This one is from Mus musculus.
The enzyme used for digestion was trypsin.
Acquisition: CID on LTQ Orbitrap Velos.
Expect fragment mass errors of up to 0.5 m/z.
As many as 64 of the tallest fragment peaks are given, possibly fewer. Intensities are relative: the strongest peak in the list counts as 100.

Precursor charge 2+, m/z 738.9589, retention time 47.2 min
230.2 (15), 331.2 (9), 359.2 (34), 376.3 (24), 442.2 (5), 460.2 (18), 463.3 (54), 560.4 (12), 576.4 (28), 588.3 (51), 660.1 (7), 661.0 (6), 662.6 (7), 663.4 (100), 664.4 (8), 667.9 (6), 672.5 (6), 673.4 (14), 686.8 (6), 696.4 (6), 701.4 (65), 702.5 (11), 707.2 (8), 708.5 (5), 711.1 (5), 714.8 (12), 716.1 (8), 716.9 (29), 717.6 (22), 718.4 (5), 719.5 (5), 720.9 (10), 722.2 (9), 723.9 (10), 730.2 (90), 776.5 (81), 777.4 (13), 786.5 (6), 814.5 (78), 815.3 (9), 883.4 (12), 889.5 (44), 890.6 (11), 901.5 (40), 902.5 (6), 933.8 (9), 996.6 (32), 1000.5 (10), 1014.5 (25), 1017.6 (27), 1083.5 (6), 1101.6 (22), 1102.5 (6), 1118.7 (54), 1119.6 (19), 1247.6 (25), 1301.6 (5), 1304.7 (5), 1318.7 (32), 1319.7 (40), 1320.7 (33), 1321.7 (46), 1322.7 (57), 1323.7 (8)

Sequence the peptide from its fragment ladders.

The precursor at m/z 738.9589 with charge 2+ has a neutral mass of 1475.903 Da.

y series (read from the C-terminus; start 19.018, water plus a proton):
y1 376.3: +357.3 = K(+229.16)
y2 463.3: +87.0 = S
y3 576.4: +113.1 = L/I
y4 663.4: +87.0 = S
y5 776.5: +113.1 = L/I
y6 889.5: +113.0 = L/I
y7 1017.6: +128.1 = Q
y8 1118.7: +101.1 = T
Intact peptide (MH+) less the final y ion: 358.2 = E with the terminal +229.16

b fragments, read from the N-terminus, starting with one proton (1.007):
b1 359.2: +358.2 = E with the terminal +229.16
b2 460.2: +101.0 = T
b3 588.3: +128.1 = Q
b4 701.4: +113.1 = L/I
b5 814.5: +113.1 = L/I
b6 901.5: +87.0 = S
b7 1014.5: +113.0 = L/I
b8 1101.6: +87.1 = S
Step from the final b ion to the whole peptide (MH+ - H2O): 357.3 = K(+229.16)

For the matched peptide, (tmt)-ETQLLSLSK(tmt), the calculated mass is 1475.896 Da. Telling L from I takes more than these masses.

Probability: 99%
Identified fragments: 331.2 a1, 359.2 b1, 376.3 y1, 442.2 b2-H2O, 460.2 b2, 463.3 y2, 560.4 a3, 576.4 y3, 588.3 b3, 663.4 y4, 664.4 y4 isotope, 673.4 a4, 701.4 b4, 702.5 b4 isotope, 730.2 p-H2O(2+), 776.5 y5, 777.4 y5 isotope, 786.5 a5, 814.5 b5, 815.3 b5 isotope, 883.4 b6-H2O, 889.5 y6, 890.6 y6 isotope, 901.5 b6, 902.5 b6 isotope, 996.6 b7-H2O, 1000.5 y7-NH3, 1014.5 b7, 1017.6 y7, 1083.5 b8-H2O, 1101.6 b8, 1102.5 b8 isotope, 1118.7 y8, 1119.6 y8 isotope